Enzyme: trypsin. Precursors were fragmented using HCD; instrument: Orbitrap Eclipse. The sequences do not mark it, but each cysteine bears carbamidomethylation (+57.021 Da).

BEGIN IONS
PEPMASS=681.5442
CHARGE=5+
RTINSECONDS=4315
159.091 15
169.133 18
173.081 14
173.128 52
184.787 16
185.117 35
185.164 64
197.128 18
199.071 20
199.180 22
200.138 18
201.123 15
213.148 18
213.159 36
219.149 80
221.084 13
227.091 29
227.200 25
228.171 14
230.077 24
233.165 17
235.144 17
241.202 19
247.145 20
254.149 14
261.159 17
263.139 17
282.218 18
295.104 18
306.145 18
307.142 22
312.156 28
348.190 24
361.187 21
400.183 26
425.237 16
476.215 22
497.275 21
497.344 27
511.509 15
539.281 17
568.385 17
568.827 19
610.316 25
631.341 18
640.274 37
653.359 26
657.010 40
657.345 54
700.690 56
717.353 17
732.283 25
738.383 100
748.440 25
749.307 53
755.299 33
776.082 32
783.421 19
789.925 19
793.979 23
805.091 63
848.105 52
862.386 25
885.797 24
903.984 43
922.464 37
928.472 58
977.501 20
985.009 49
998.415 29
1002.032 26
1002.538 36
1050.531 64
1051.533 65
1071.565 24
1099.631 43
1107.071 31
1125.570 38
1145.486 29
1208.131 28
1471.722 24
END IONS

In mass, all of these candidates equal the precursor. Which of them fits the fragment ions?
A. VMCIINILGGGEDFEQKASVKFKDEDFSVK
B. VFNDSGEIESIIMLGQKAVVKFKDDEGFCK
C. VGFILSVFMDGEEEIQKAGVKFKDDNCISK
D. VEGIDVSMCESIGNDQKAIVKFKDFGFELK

Best fit: B

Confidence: almost certain
Labelled peaks:
- 173.128: internal SI-CO
- 200.138: internal KA
- 201.123: internal SI
- 219.149: a2
- 228.171: internal VK
- 230.077: internal ND
- 247.145: b2
- 307.142: y2
- 361.187: b3
- 476.215: b4
- 640.274: y5
- 657.010: y17^3+
- 657.345: y17^3+ 13C
- 700.690: y18^3+
- 732.283: b7-NH3
- 738.383: y19^3+
- 749.307: b7
- 755.299: y6
- 776.082: y20^3+
- 805.091: y21^3+
- 848.105: y22^3+
- 862.386: b8
- 885.797: y23^3+
- 922.464: b17-H2O^2+
- 928.472: y16^2+
- 985.009: y17^2+
- 998.415: y8
- 1050.531: y18^2+
- 1107.071: y19^2+
- 1145.486: y9
- 1471.722: y12